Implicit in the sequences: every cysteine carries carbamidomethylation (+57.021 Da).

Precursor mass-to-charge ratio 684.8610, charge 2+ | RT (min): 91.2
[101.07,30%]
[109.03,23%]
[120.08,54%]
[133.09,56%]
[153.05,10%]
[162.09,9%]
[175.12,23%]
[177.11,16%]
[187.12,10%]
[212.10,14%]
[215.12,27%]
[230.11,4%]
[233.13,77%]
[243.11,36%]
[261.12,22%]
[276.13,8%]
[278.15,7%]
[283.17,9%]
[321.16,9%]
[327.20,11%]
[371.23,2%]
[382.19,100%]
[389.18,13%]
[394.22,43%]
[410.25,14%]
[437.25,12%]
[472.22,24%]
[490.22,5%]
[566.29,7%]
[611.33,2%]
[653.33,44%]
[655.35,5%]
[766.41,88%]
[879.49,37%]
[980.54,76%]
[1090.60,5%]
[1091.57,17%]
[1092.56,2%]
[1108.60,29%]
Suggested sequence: (ac)-AFQTILSEVYR (confidence 80%); other (confidence 20%)
Assignments: Imm-Q = 101.07 | Imm-F = 120.08 | y1 = 175.12 | internal-QT-H2O = 212.10 | internal-QT = 230.11 | a2 = 233.13 | b2-H2O = 243.11 | b2 = 261.12 | internal-FQ = 276.13 | y2-NH3 = 321.16 | b3 = 389.18 | y3 = 437.25 | b4-H2O = 472.22 | b4 = 490.22 | y4 = 566.29 | y5 = 653.33 | y6 = 766.41 | y7 = 879.49 | y8 = 980.54 | y9-H2O = 1090.60 | y9-NH3 = 1091.57 | y9 = 1108.60

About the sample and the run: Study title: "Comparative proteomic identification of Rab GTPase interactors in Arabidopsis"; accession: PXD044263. The analysed material came from Arabidopsis thaliana. Experimental condition: strain: Col-0; material: roots; treatment: naphthyl acetic acid; dose: 5 µM; time: 3 days after treatment (17 days growth); medium: 0.3x Murashige and Skoog, 1% sucrose, liquid; extract: anti-GFP co-immunoprecipitation of crosslinked microsomes. Proteolytic enzyme: trypsin. Spectra were acquired on Q Exactive.